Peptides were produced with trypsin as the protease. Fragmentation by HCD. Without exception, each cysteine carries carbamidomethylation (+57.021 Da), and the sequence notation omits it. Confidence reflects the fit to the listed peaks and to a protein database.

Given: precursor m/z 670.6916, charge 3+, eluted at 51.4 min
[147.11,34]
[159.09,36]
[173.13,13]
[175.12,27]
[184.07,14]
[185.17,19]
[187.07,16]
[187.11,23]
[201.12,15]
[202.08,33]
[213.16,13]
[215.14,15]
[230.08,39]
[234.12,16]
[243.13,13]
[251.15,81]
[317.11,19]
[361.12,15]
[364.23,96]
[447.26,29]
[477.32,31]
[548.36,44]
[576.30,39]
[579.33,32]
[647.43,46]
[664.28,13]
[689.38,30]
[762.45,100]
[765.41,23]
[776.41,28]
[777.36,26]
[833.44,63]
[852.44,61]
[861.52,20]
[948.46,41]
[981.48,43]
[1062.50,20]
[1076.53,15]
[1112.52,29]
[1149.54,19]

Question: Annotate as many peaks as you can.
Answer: 147.11 y1 | 173.13 internal SL-CO | 184.07 internal SN-H2O | 187.11 internal VS | 201.12 internal SL | 202.08 internal SN | 215.14 internal LE-CO | 243.13 internal LE | 251.15 b2 | 317.11 internal SND | 364.23 b3 | 447.26 y4 | 477.32 b4 | 548.36 b5 | 576.30 y5 | 647.43 b6 | 689.38 y6 | 762.45 b7 | 776.41 y7 | 833.44 y8 | 861.52 b8 | 948.46 y9 | 1062.50 y10 | 1149.54 y11

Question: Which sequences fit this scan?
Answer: LHLIAVDVSNDGSLENSVK
Estimated confidence: very high, 99%
Alternative assignments: none
Probable co-eluting peptide: NDMESWYQLR (2+, m/z 671.30): 175.12 y1 | 230.08 b2 | 361.12 b3 | 579.33 y4 | 765.41 y5 | 852.44 y6 | 981.48 y7 | 1112.52 y8